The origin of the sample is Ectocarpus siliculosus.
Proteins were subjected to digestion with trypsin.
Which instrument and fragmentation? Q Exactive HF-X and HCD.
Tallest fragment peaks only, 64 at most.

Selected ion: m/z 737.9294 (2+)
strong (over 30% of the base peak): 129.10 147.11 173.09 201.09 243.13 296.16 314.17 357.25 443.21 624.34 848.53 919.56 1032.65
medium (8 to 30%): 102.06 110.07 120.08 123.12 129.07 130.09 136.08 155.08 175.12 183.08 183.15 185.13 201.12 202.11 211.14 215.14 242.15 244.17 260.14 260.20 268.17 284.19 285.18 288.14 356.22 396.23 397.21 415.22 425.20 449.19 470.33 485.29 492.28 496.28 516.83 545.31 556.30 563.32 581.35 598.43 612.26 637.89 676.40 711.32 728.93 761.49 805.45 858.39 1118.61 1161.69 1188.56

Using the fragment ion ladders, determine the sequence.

The precursor appears at m/z 737.9294 with charge 2+; its neutral mass is 1473.844 Da.

Start at 19.018 (water plus a proton) and follow the y series from the C-terminus:
y1 147.11: +128.09 = K
y2 260.20: +113.09 = L/I
y3 357.25: +97.05 = P
y4 470.33: +113.08 = L/I
y5 598.43: +128.10 = K
y6 761.49: +163.06 = Y
y7 848.53: +87.04 = S
y8 919.56: +71.03 = A
y9 1032.65: +113.09 = L/I
y10 1161.69: +129.04 = E
From the last y ion to the whole peptide (MH+): 313.16 = a gap, not read here

Reading the b ions from the N-terminus, with a proton (1.007) as the start:
b2 201.09: +200.08 = a gap that may be A + E (this step gives no order)
b3 314.17: +113.08 = L/I
b4 443.21: +129.04 = E
b5 556.30: +113.09 = L/I
b? 1118.61: +562.31 = a gap, not read here
From the final b ion to the full peptide (MH+, water subtracted): 338.23 = a gap, not read here

Together the steps give {200.08}LELASYKLPLK, with each open stretch written as its mass. Mass does not tell L from I, so L stands for either.

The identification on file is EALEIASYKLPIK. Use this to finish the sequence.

200.08 = EA (calculated 200.080)
The whole peptide comes to 1473.844 Da, against 1473.844 measured.

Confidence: confident
Marked peaks: 102.06: a1; 129.10: y1-H2O; 130.09: y1-NH3; 136.08: immonium Y; 147.11: y1; 173.09: a2; 183.08: b2-H2O; 183.15: internal-LP-CO; 185.13: internal-AL; 201.09: b2; 211.14: internal-LP; 215.14: internal-LE-CO; 243.13: internal-LE; 260.20: y2; 296.16: b3-H2O; 314.17: b3; 356.22: internal-LEI; 357.25: y3; 415.22: a4; 425.20: b4-H2O; 443.21: b4; 470.33: y4; 492.28: internal-SYKL; 516.83: y9^2+; 556.30: b5; 581.35: y10^2+; 598.43: y5; 637.89: y11^2+; 728.93: p-H2O^2+; 761.49: y6; 848.53: y7; 919.56: y8; 1032.65: y9; 1118.61: b10; 1161.69: y10